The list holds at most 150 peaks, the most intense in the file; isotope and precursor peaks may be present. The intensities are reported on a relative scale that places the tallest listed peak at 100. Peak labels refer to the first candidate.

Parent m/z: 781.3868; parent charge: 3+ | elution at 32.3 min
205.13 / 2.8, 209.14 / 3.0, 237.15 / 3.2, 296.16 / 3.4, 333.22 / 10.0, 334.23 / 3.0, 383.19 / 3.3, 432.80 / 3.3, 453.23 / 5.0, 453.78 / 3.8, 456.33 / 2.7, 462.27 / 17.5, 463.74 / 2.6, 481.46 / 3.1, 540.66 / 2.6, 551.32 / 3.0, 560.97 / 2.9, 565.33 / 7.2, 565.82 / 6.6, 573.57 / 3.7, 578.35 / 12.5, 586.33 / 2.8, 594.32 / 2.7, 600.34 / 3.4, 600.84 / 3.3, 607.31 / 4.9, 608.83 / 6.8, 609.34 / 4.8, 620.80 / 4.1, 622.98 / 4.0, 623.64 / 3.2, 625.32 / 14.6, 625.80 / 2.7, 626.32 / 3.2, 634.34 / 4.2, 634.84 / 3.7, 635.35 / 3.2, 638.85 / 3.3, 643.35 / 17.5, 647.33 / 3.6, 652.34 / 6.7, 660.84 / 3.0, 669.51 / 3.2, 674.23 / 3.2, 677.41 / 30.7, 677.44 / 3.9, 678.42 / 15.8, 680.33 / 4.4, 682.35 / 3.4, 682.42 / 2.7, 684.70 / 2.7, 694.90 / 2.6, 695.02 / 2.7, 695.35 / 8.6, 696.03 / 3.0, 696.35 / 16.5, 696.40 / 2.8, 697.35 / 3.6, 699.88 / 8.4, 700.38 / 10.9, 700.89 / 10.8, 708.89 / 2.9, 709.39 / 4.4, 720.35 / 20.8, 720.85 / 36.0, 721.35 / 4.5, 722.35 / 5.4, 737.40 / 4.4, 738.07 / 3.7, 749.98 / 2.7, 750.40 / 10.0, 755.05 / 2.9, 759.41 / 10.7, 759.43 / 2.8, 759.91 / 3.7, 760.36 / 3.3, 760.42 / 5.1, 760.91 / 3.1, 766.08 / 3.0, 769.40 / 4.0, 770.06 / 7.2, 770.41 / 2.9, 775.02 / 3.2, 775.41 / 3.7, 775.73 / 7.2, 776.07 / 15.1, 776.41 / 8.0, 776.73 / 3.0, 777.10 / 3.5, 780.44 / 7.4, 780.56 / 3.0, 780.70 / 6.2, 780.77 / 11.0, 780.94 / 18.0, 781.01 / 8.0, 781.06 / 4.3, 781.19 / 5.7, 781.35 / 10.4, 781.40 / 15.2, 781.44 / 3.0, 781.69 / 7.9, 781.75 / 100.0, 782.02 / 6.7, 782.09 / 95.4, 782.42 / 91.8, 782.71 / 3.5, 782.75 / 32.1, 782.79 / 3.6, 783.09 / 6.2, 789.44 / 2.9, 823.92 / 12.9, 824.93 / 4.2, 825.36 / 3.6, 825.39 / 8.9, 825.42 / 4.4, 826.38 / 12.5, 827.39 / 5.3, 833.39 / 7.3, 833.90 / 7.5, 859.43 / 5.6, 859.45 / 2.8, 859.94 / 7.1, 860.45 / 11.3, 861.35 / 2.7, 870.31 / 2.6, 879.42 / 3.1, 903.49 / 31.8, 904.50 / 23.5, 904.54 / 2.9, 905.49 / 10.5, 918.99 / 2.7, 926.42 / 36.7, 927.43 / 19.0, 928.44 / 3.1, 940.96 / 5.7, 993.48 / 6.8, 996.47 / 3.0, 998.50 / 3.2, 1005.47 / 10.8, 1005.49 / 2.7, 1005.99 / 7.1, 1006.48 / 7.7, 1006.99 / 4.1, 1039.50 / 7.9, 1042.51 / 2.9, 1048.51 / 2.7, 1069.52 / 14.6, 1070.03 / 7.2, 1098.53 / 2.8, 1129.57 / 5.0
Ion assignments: 205.13 -> y_1 +W | 333.22 -> y_2 +K | 462.27 -> y_3 +E | 625.32 -> y_4 +Y | 696.35 -> y_5 +A | 825.39 -> y_6 +E | 926.42 -> y_7 +T | 463.74 -> y_7++ | 1039.50 -> y_8 +L | 720.35 -> y_12++ | 833.39 -> y_14++ +PE | 578.35 -> b_5 | 677.41 -> b_6 +V | 903.49 -> b_8 +PE | 1129.57 -> b_10 +PE | 565.33 -> b_10++ | 608.83 -> b_11++ +S | 652.34 -> b_12++ +S | 708.89 -> b_13++ +L | 759.41 -> b_14++ +T | 823.92 -> b_15++ +E | 859.43 -> b_16++ +A | 940.96 -> b_17++ +Y | 1005.47 -> b_18++ +E | 1069.52 -> b_19++ +K | 209.14 -> b_2-H2O | 643.35 -> b_12-H2O++ | 904.50 -> b_8 13C | 927.43 -> y_7 13C
Proposed peptides:
* IIDHVVPEPESSLTEAYEKW	99%
Modifications: none | Calculated monoisotopic mass: 2341.1478 Da | Precursor error: -3.9 ppm | Cleavages seen: 13 of 19 | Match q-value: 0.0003 | From protein: Dihydropyrimidinase-related protein 3 (DPYSL3, Q14195) | Residues: 104-123 | Species: Homo sapiens | Residues the ladder does not order: I1-V5, P7-E8, P9-E10

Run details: Source species: Homo sapiens. Conditions of this sample: material: neural retina; clinical group: healthy (no visual impairment). enzyme=chymotrypsin. Data acquired on timsTOF Pro 2. Expect fragment mass errors of up to 0.5 m/z.